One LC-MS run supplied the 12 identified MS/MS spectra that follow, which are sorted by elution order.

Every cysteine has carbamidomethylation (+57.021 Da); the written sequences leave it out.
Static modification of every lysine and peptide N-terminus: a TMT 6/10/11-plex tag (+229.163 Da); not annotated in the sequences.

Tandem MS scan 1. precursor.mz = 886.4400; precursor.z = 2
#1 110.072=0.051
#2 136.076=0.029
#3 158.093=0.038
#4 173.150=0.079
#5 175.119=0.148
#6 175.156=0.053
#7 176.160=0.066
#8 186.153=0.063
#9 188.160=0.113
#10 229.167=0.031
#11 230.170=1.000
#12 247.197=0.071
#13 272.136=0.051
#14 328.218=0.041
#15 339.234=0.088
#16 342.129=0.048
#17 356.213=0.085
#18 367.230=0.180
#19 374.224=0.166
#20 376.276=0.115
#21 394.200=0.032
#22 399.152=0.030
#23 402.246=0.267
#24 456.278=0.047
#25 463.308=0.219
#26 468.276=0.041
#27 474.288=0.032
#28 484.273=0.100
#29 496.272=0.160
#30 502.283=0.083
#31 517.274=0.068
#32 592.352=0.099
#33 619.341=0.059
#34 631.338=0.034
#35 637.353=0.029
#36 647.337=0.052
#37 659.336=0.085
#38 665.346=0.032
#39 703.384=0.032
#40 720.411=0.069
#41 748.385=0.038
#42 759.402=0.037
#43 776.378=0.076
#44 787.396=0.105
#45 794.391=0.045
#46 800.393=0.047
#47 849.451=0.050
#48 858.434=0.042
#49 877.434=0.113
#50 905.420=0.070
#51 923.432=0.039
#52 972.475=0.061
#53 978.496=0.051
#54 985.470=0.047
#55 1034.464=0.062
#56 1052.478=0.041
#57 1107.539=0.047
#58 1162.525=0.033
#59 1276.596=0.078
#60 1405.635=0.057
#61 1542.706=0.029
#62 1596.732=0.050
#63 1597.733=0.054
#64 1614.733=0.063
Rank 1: HEYQANGPEDLNR (0.90)
Formula: C72[13C]4H115N22[15N]O26; Monoisotopic mass: 1770.8488 Da; Matched intensity: 55%; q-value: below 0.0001; Species: Mus musculus; Order not fixed by the main ion series: G7-E9, L11-N12
Marked peaks:
175.12,y1
402.25,y3
517.27,y4
800.39,y7
985.47,y9
1276.60,y11
1405.64,y12
367.23,b1
496.27,b2
659.34,b3
787.40,b4
858.43,b5
972.48,b6
1597.73,b12
158.09,y1-NH3
272.14,y2-NH3
339.23,a1
468.28,a2
631.34,a3
759.40,a4
877.43,parent-H2O++
342.13,PED internal
399.15,GPED internal
110.07,imm. H
136.08,imm. Y
230.17,cleaved tag

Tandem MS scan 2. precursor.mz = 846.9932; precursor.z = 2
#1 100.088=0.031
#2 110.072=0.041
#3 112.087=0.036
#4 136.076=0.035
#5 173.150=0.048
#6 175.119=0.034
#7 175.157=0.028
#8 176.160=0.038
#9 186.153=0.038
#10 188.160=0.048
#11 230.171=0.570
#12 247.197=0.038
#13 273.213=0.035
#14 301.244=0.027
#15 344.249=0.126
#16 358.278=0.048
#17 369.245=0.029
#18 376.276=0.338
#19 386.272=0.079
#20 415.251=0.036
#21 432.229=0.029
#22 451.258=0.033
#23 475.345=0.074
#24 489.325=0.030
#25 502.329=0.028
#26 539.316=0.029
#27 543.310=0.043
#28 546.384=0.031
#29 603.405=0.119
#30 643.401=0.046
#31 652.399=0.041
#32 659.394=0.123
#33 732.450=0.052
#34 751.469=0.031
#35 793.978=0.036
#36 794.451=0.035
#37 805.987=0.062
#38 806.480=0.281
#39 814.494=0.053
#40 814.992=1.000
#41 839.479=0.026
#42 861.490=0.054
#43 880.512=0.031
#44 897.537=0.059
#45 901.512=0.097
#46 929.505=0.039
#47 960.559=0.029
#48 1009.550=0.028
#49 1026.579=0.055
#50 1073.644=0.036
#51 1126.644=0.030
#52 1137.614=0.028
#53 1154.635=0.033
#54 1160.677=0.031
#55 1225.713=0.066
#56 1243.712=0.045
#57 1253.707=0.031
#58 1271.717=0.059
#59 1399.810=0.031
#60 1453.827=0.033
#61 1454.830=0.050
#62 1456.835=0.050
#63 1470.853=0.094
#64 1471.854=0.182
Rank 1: RM(+15.99)SLVEEGAVK (0.99)
Formula: C67[13C]8H131N17[15N]2O22S; Monoisotopic mass: 1691.9646 Da; Matched intensity: 53%; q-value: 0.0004; Order not fixed by the main ion series: none
Marked peaks:
376.28,y1
475.35,y2
546.38,y3
603.41,y4
732.45,y5
861.49,y6
960.56,y7
1073.64,y8
1160.68,y9
386.27,b1
1243.71,y10-CH4SO
897.54,b6-CH4SO
1026.58,b7-CH4SO
1154.64,b9-CH4SO
1253.71,b10-CH4SO
358.28,a1
814.99,parent-CH4SO++
112.09,imm. R-NH3
230.17,cleaved tag

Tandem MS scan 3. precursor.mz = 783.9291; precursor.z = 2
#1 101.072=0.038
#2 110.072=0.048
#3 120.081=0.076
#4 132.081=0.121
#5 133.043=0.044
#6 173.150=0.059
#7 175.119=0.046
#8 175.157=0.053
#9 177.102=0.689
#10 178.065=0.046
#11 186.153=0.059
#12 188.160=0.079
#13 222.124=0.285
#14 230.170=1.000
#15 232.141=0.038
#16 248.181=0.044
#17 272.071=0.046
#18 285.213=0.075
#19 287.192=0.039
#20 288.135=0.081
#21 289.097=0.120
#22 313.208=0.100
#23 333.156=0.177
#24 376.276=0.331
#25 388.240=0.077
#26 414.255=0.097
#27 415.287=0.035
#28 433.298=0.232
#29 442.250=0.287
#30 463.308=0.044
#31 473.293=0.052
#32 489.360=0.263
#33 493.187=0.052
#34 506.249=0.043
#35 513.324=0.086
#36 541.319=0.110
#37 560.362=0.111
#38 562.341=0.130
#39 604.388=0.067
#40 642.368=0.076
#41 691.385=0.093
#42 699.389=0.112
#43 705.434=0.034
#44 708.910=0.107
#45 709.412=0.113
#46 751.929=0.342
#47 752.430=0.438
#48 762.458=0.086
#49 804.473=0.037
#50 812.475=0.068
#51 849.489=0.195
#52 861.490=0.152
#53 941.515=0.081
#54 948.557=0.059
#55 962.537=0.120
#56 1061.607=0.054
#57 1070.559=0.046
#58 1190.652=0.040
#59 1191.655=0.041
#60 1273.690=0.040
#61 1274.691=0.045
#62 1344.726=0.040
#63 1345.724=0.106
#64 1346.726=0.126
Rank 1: M(+15.99)EVTGLEEGK (0.99)
Formula: C61[13C]8H117N13[15N]2O23S; Monoisotopic mass: 1565.8377 Da; Matched intensity: 48%; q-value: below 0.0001; Species: Mus musculus; Order not fixed by the main ion series: none
Marked peaks:
376.28,y1
433.30,y2
562.34,y3
691.39,y4
804.47,y5
861.49,y6
962.54,y7
1061.61,y8
1190.65,y9
506.25,b2
415.29,y2-H2O
442.25,b2-CH4SO
541.32,b3-CH4SO
642.37,b4-CH4SO
699.39,b5-CH4SO
812.48,b6-CH4SO
941.52,b7-CH4SO
1070.56,b8-CH4SO
751.93,parent-CH4SO++
230.17,cleaved tag
752.43,parent-CH4SO++ isotope
1191.66,y9 isotope

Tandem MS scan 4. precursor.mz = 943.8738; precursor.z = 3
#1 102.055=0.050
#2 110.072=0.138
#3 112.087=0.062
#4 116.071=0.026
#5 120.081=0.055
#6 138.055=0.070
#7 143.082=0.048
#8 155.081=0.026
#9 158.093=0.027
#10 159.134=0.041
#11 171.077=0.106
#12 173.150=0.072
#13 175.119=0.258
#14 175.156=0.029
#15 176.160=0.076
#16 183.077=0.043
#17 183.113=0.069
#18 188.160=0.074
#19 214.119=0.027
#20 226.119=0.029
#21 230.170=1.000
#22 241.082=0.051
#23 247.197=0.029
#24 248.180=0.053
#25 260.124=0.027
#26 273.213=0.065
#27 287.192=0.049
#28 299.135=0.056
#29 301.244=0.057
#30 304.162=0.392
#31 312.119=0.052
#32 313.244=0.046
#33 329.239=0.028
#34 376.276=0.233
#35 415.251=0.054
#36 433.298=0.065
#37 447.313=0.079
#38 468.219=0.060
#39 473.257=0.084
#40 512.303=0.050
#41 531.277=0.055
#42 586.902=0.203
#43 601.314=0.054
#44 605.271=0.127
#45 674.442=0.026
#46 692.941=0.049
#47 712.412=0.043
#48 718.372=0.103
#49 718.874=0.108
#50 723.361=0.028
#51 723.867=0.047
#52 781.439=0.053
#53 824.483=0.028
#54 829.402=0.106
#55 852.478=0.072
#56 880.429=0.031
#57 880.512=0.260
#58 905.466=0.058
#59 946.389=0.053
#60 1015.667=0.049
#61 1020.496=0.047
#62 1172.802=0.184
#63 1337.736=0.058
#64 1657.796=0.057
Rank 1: KIKDPDAAKPEDWDER (0.90)
Formula: C115[13C]16H209N27[15N]4O37; Monoisotopic mass: 2828.5844 Da; Matched intensity: 46%; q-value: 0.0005; Species: Mus musculus; Order not fixed by the main ion series: K1-D4, P5-D6, A7-K9, P10-D12, W13-D14
Marked peaks:
175.12,y1
304.16,y2
605.27,y4
946.39,y7
723.36,y10++
1657.80,y12
829.40,y12++
1172.80,b4
586.90,b4++
692.94,b6++
158.09,y1-NH3
102.06,imm. E
112.09,imm. R-NH3
230.17,cleaved tag
723.87,y10++ isotope

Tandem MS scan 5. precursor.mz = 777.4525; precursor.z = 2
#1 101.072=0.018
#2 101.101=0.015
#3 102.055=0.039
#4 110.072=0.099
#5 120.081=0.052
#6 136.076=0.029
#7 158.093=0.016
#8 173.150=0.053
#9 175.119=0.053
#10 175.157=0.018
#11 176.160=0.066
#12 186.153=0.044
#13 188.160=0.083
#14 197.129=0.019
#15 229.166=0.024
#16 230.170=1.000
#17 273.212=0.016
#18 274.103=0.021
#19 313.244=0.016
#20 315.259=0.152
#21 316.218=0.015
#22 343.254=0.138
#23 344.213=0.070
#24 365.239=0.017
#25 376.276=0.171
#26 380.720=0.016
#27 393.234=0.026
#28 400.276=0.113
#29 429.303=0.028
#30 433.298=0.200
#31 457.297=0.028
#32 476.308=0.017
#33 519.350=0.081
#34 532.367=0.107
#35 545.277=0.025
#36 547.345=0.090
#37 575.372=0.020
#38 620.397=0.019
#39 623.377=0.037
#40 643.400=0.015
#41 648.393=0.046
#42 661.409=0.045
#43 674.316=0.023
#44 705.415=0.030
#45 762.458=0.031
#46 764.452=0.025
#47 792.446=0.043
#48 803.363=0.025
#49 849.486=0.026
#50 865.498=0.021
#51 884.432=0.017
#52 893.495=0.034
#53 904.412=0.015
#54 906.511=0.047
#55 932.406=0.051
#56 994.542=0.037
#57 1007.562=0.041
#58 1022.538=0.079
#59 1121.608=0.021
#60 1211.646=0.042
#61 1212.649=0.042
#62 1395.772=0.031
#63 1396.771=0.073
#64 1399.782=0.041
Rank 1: IGFTGSTEVGK (0.99)
Formula: C64[13C]8H118N14[15N]2O21; Monoisotopic mass: 1552.8867 Da; Matched intensity: 71%; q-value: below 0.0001; Species: Mus musculus; Order not fixed by the main ion series: none
Marked peaks:
376.28,y1
433.30,y2
532.37,y3
661.41,y4
762.46,y5
849.49,y6
906.51,y7
1007.56,y8
1211.65,y10
343.25,b1
400.28,b2
547.35,b3
648.39,b4
705.42,b5
792.45,b6
893.50,b7
1022.54,b8
1121.61,b9
643.40,y4-H2O
315.26,a1
519.35,a3
620.40,a4
764.45,a6
865.50,a7
994.54,a8
102.06,imm. E
120.08,imm. F
230.17,cleaved tag
1212.65,y10 isotope

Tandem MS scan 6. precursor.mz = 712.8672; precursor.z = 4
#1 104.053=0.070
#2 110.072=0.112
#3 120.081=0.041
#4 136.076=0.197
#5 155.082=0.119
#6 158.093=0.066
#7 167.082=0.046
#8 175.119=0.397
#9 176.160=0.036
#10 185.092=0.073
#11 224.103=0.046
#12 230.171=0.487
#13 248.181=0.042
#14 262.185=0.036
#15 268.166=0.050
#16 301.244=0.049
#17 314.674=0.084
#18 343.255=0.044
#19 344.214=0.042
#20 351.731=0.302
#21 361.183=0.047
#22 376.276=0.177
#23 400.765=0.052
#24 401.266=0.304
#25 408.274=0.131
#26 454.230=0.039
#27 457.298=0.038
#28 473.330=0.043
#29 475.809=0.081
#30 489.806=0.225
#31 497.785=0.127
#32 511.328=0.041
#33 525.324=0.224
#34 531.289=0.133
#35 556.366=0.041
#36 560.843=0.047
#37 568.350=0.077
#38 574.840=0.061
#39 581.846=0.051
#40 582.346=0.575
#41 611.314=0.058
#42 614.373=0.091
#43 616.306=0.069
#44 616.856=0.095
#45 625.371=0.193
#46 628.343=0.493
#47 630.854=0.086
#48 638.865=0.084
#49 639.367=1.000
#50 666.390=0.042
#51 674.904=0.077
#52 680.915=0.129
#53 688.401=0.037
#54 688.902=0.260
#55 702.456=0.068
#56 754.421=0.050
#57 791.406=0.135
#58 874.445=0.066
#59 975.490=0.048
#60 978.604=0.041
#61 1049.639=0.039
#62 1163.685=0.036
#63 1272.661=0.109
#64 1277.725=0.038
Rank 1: KDLYANNVMSGGTTM(+15.99)YPGIADR (0.90); KDLYANNVM(+15.99)SGGTTMYPGIADR (0.10)
Positional isomers that this scan does not fully resolve.
Formula: C117[13C]8H200N30[15N]2O39S2; Monoisotopic mass: 2847.4301 Da; Matched intensity: 68%; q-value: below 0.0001; Species: Mus musculus; Order not fixed by the main ion series: K1-D2, S10-M15, G18-I19, A20-D21
Marked peaks (first sequence):
175.12,y1
361.18,y3
531.29,y5
628.34,y6
314.67,y6++
791.41,y7
702.46,b2
351.73,b2++
408.27,b3++
978.60,b4
489.81,b4++
1049.64,b5
525.32,b5++
1163.69,b6
582.35,b6++
1277.73,b7
639.37,b7++
688.90,b8++
754.42,b9++
158.09,y1-NH3
611.31,y6-NH3
874.45,y8-CH4SO
975.49,y9-CH4SO
630.85,b7-NH3++
155.08,PG internal
268.17,PGI internal
454.23,PGIAD internal
104.05,imm. M
136.08,imm. Y
230.17,cleaved tag

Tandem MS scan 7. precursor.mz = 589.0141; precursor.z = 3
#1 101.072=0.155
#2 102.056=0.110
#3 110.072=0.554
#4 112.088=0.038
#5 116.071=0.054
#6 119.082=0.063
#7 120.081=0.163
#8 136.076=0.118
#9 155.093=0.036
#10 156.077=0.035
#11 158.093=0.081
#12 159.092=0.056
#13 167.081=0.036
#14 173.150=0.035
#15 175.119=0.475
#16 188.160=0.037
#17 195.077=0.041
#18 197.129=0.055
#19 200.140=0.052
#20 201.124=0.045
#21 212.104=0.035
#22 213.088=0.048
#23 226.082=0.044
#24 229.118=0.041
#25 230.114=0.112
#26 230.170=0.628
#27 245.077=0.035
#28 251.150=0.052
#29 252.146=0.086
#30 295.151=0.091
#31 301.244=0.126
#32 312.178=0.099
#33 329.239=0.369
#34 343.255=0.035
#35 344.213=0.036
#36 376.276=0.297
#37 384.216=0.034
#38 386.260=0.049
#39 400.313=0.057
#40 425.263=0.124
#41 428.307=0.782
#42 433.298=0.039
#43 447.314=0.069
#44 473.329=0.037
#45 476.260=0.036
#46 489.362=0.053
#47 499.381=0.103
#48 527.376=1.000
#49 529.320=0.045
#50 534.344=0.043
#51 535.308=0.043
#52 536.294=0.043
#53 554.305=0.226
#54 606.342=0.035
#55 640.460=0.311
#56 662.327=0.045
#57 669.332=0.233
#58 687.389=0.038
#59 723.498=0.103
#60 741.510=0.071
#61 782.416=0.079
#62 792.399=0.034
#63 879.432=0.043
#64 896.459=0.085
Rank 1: VVVITQNIDELHR (0.99)
Formula: C75[13C]4H134N21[15N]O23; Monoisotopic mass: 1764.0097 Da; Matched intensity: 77%; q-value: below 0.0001; Species: Mus musculus; Order not fixed by the main ion series: none
Marked peaks:
175.12,y1
312.18,y2
425.26,y3
554.31,y4
669.33,y5
782.42,y6
896.46,y7
329.24,b1
428.31,b2
527.38,b3
640.46,b4
741.51,b5
158.09,y1-NH3
295.15,y2-NH3
536.29,y4-H2O
879.43,y7-NH3
723.50,b5-H2O
301.24,a1
400.31,a2
499.38,a3
201.12,ID-CO internal
212.10,TQ-H2O internal
229.12,ID internal
230.11,TQ internal
245.08,DE internal
251.15,LH internal
101.07,imm. Q
102.06,imm. E
110.07,imm. H
112.09,imm. R-NH3
230.17,cleaved tag

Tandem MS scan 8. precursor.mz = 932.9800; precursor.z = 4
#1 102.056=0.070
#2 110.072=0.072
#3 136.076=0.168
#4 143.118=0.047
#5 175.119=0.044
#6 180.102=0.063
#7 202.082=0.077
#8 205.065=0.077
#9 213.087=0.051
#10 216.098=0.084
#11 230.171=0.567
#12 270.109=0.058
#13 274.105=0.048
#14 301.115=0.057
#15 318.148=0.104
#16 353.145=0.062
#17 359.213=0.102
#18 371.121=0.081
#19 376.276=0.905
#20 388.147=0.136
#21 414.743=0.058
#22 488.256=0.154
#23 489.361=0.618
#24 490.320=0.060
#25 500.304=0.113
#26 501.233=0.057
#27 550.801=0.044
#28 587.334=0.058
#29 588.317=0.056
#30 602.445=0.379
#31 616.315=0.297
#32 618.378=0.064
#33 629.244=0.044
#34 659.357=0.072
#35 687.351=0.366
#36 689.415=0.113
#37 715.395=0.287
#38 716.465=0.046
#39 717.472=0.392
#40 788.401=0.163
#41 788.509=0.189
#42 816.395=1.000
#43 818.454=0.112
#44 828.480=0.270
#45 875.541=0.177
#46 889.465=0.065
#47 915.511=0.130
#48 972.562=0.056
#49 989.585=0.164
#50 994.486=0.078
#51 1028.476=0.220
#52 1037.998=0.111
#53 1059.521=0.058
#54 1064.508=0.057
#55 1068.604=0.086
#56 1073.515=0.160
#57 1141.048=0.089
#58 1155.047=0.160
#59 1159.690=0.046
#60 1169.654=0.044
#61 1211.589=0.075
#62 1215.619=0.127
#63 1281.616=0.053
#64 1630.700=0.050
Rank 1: AAQSQLSQGDLVVAIDGVNTDTM(+15.99)THLEAQNK (0.90)
Formula: C151[13C]8H264N42[15N]2O56S; Monoisotopic mass: 3727.9093 Da; Matched intensity: 36%; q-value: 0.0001; Species: Mus musculus; Order not fixed by the main ion series: A1-Q3, Q8-D10, L11-G17, V18-M23, H25-L26
Marked peaks:
376.28,y1
490.32,y2
618.38,y3
689.42,y4
818.45,y5
1068.60,y7
1169.65,y8
616.32,y14+++
500.30,b3
587.33,b4
715.40,b5
828.48,b6
915.51,b7
1215.62,b10
301.12,QGD internal
388.15,SQGD internal
102.06,imm. E
110.07,imm. H
230.17,cleaved tag
Probably mixed in: EEQAEPDGTEEADKSAYLM(+15.99)GLNSADLLK, 4+, precursor 932.73. Ions: b2 488.26, y2 489.36, y3 602.45, b4 687.35, y4 717.47, y5 788.51, b5 816.40, y6 875.54, y7 989.59, b7 1028.48, y9 1159.69, b13 1630.70

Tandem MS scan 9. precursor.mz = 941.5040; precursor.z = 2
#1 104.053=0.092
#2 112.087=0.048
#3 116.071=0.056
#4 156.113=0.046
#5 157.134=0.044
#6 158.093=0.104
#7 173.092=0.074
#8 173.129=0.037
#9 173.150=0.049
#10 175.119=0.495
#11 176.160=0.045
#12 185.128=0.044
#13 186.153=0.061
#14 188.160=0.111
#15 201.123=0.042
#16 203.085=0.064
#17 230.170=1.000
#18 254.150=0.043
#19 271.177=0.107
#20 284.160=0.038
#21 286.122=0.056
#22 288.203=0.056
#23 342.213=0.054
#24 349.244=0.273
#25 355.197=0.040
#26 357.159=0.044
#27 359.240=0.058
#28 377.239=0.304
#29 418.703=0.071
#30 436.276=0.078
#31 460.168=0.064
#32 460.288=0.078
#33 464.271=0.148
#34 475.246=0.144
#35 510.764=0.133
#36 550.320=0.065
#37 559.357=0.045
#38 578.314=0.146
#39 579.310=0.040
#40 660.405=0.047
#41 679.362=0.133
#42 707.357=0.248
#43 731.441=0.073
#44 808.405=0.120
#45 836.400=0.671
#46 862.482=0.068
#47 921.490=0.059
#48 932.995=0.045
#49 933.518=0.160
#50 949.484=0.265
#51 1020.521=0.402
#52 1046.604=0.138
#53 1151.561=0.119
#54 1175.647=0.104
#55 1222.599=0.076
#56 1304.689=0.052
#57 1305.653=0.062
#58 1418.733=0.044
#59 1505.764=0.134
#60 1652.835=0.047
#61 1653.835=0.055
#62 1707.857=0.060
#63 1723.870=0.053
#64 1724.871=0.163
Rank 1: FSNEEIAMATVTALR (0.99)
Formula: C79[13C]4H137N20[15N]O26S; Monoisotopic mass: 1880.9869 Da; Matched intensity: 82%; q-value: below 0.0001; Order not fixed by the main ion series: none
Marked peaks:
175.12,y1
288.20,y2
359.24,y3
460.29,y4
559.36,y5
660.41,y6
731.44,y7
862.48,y8
933.52,y9
1046.60,y10
1175.65,y11
1304.69,y12
1418.73,y13
1505.76,y14
377.24,b1
464.27,b2
578.31,b3
707.36,b4
836.40,b5
949.48,b6
1020.52,b7
1151.56,b8
1222.60,b9
158.09,y1-NH3
271.18,y2-NH3
342.21,y3-NH3
349.24,a1
436.28,a2
550.32,a3
679.36,a4
808.41,a5
921.49,a6
933.00,parent-NH3++
157.13,IA-CO internal
173.09,AT internal
173.13,TV-CO internal
185.13,IA internal
201.12,TV internal
203.09,AM internal
460.17,SNEE internal
104.05,imm. M
112.09,imm. R-NH3
230.17,cleaved tag

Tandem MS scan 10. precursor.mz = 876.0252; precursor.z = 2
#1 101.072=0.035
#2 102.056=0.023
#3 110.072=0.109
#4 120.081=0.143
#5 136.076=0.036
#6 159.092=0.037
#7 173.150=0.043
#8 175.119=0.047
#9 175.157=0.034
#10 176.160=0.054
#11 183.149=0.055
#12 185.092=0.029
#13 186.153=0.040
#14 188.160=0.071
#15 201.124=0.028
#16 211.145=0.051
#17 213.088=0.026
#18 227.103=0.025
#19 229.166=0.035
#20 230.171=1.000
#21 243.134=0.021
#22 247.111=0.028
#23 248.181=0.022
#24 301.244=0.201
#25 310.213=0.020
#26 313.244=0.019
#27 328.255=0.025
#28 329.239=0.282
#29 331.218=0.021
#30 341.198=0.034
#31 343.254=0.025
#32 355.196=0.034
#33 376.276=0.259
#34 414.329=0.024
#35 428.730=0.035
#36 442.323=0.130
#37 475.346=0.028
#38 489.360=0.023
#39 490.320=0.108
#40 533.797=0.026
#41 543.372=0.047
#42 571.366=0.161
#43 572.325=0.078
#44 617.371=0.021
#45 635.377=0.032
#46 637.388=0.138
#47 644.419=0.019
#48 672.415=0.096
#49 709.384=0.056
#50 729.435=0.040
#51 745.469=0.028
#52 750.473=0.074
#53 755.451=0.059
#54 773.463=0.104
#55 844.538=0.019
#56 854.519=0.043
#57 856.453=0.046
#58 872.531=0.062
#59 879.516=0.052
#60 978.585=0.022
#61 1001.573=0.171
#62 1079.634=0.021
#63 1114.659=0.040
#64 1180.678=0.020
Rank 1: VLETTVEIFNK (0.99)
Formula: C75[13C]8H137N15[15N]2O23; Monoisotopic mass: 1750.0282 Da; Matched intensity: 72%; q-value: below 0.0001; Species: Mus musculus; Order not fixed by the main ion series: none
Marked peaks:
376.28,y1
490.32,y2
637.39,y3
750.47,y4
879.52,y5
978.59,y6
1079.63,y7
1180.68,y8
329.24,b1
442.32,b2
571.37,b3
672.42,b4
773.46,b5
872.53,b6
1001.57,b7
1114.66,b8
755.45,b5-H2O
854.52,b6-H2O
301.24,a1
414.33,a2
543.37,a3
644.42,a4
745.47,a5
844.54,a6
201.12,TV internal
243.13,LE internal
102.06,imm. E
120.08,imm. F
230.17,cleaved tag

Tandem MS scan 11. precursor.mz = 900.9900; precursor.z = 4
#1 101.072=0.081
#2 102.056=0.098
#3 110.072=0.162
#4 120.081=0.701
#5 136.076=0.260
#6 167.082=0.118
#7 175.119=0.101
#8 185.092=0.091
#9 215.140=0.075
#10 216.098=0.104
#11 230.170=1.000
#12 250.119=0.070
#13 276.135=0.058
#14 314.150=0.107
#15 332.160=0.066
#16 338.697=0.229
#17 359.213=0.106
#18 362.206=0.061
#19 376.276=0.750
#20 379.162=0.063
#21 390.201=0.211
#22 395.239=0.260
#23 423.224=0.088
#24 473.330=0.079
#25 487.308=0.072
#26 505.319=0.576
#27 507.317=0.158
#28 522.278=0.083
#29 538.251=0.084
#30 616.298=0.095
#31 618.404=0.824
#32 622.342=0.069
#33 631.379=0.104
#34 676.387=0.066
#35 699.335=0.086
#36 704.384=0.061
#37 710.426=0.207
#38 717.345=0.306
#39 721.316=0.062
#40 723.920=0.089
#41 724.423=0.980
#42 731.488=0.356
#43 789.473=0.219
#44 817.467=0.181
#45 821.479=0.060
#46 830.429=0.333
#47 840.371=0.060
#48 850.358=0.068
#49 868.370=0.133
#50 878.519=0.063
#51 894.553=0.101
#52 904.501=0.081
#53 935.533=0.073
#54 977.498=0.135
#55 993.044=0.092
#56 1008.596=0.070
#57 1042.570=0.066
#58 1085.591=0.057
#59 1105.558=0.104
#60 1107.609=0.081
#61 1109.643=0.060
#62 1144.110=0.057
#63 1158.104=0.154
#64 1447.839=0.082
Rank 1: EYM(+15.99)VISWKPPLDDGGSEITNYIIEK (0.90)
Formula: C156[13C]12H261N32[15N]3O49S; Monoisotopic mass: 3599.9042 Da; Matched intensity: 45%; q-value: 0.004; Species: Mus musculus; Order not fixed by the main ion series: M3-S16, E17-I18
Marked peaks:
376.28,y1
505.32,y2
618.40,y3
731.49,y4
894.55,y5
1008.60,y6
1109.64,y7
676.39,y9++
359.21,b1
522.28,b2
487.31,y2-H2O
704.38,b4-CH4SO
817.47,b5-CH4SO
904.50,b6-CH4SO
1447.84,b8-CH4SO
379.16,TNY internal
423.22,PPLD internal
538.25,PPLDD internal
631.38,SWK internal
102.06,imm. E
136.08,imm. Y
230.17,cleaved tag

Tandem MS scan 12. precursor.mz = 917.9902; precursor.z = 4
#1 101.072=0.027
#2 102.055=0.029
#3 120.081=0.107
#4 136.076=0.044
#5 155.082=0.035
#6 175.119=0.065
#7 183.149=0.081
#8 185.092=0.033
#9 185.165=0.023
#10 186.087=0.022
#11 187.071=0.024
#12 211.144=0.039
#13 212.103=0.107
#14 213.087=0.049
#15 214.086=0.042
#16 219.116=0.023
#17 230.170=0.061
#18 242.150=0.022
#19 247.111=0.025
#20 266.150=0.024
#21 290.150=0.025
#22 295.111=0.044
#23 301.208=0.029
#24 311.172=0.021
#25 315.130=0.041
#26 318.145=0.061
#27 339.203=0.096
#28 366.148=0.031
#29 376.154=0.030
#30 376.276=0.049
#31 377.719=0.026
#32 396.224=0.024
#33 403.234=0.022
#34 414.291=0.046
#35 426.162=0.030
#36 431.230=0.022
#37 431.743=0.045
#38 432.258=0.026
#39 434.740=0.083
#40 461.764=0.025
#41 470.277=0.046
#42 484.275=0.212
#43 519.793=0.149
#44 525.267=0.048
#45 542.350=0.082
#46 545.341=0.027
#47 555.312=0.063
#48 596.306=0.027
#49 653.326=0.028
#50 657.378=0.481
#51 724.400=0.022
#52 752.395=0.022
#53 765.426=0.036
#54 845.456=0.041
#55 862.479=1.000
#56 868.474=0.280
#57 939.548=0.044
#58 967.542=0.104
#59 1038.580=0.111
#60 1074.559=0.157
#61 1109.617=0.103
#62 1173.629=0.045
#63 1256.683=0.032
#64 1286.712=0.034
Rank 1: ALQDPNVAAFM(+15.99)VEPIQGEAGVIVPDPGYLTGVR (0.99)
Formula: C162[13C]4H263N40[15N]O50S; Monoisotopic mass: 3667.9123 Da; Matched intensity: 82%; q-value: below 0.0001; Species: Mus musculus; Order not fixed by the main ion series: P5-N6, M11-V21, P24-D25, G27-Y28, T30-V32
Marked peaks:
175.12,y1
432.26,y4
545.34,y5
765.43,y7
862.48,y8
431.74,y8++
1074.56,y10
1173.63,y11
1286.71,y12
301.21,b1
414.29,b2
542.35,b3
657.38,b4
868.47,b6
967.54,b7
1038.58,b8
1109.62,b9
1256.68,b10
845.46,y8-NH3
939.55,a7
155.08,PG internal
183.15,PI-CO internal
185.09,DP-CO internal
186.09,QG internal
187.07,GE internal
211.14,PI internal
212.10,PN internal
213.09,DP internal
219.12,M(+15.99)V-CO internal
242.15,LQ internal
247.11,M(+15.99)V internal
290.15,AAF internal
295.11,FM(+15.99) internal
311.17,PNV internal
315.13,QGE internal
318.15,PGY internal
339.20,PIQ internal
366.15,AFM(+15.99) internal
376.15,M(+15.99)VE internal
396.22,PIQG internal
431.23,PGYL internal
525.27,PIQGE internal
596.31,PIQGEA internal
101.07,imm. Q
102.06,imm. E
120.08,imm. F
136.08,imm. Y
230.17,cleaved tag

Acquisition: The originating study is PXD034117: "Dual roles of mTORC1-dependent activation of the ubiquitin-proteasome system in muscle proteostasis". This one is from Mus musculus. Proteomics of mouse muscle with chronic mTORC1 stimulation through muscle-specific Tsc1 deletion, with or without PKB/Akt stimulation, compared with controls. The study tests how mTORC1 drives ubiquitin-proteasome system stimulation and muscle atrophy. Sample conditions: material: skeletal muscle. Proteins were proteolysed with trypsin. The mass spectrometer used for acquisition was Q Exactive HF.